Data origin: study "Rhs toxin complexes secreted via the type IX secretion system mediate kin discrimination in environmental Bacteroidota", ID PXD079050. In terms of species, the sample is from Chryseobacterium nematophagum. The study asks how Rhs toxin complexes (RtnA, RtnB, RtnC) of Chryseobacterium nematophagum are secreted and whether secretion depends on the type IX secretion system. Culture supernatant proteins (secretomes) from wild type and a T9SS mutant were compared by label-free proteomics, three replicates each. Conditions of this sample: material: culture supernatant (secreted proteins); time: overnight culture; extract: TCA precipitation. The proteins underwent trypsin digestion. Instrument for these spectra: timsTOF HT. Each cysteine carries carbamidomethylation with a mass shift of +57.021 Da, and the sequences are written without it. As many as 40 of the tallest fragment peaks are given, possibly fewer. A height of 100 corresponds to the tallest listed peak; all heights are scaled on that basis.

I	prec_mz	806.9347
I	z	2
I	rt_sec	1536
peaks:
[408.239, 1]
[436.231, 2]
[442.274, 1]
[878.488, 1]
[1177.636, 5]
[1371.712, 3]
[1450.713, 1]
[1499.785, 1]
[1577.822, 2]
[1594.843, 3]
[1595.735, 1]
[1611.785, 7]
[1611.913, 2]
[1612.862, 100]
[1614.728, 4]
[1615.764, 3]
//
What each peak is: 442.274 y4; 878.488 y8; 1177.636 y11 +PTT; 1371.712 y13 +GH; 1499.785 y14 +Q; 436.231 b4; 408.239 a4; 1612.862 prec
Proposed peptides:
1. LQGHPTTHEGLPGIR (probable)
Modifications: none
Mass error: +4.2 ppm
Share of listed intensity explained: 84%
Precursor neutral mass: 1611.855 Da
Order not shown by the fragments: G3-H4, P5-T7, H8-L11, P12-R15